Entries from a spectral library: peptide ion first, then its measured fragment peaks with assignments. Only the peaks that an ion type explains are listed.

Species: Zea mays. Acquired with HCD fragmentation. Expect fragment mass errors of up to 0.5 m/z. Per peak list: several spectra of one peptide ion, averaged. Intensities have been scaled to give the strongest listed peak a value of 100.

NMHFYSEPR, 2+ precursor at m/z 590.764
136.06 4 immonium Y
158.09 4 y1-NH3
175.15 17 y1
218.17 9 a2
229.14 3 b2-NH3
254.19 3 y2-H2O
255.17 16 y2-NH3
272.22 99 y2
365.22 25 b3-H2O
383.21 32 b3
468.39 51 y7(2+)
488.33 16 y4
513.31 4 b4-NH3
530.30 11 b4
533.95 6 y8(2+)
651.37 62 y5
652.34 12 y5 13C
676.32 3 b5-NH3
693.39 4 b5
798.48 100 y6
799.48 25 y6 13C
891.50 4 b7-H2O
909.42 3 b7
935.50 36 y7
936.52 12 y7 13C
Confidence: 99%